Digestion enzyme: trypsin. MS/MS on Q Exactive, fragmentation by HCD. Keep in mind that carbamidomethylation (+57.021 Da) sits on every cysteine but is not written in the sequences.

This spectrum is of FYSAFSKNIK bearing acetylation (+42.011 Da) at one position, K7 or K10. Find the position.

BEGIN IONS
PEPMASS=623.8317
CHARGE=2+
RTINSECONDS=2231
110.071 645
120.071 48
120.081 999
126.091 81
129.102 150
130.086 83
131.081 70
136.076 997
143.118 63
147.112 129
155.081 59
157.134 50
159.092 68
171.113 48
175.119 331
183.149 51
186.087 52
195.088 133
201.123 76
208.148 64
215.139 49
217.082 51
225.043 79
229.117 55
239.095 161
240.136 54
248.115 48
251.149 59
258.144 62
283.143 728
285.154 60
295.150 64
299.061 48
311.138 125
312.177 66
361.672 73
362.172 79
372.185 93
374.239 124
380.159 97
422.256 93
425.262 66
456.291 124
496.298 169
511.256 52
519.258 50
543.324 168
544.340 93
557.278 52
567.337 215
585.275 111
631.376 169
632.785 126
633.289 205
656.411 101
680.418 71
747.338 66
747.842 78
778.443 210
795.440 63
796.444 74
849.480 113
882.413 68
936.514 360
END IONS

The modified site is K7, giving FYSAFSK[Acetyl]NIK. Putting the modification on K7 matches y1 at 147.112 and y3 at 374.239; putting it on K10 does not.

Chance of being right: 0.90
Peak assignments: 147.112 = y1 +K; 374.239 = y3 +NI; 544.340 = y4 +K[Acetyl]; 631.376 = y5 +S; 778.443 = y6 +F; 849.480 = y7 +A; 936.514 = y8 +S; 311.138 = b2 +FY; 129.102 = y1-H2O; 130.086 = y1-NH3; 380.159 = b3-H2O; 283.143 = a2; 240.136 = internal SK[Acetyl]-H2O; 258.144 = internal SK[Acetyl]; 285.154 = internal K[Acetyl]N; 372.185 = internal SK[Acetyl]N; 519.258 = internal FSK[Acetyl]N; 120.081 = F immonium; 126.091 = K(ac)-NH3 immonium; 136.076 = Y immonium; 143.118 = K(ac) immonium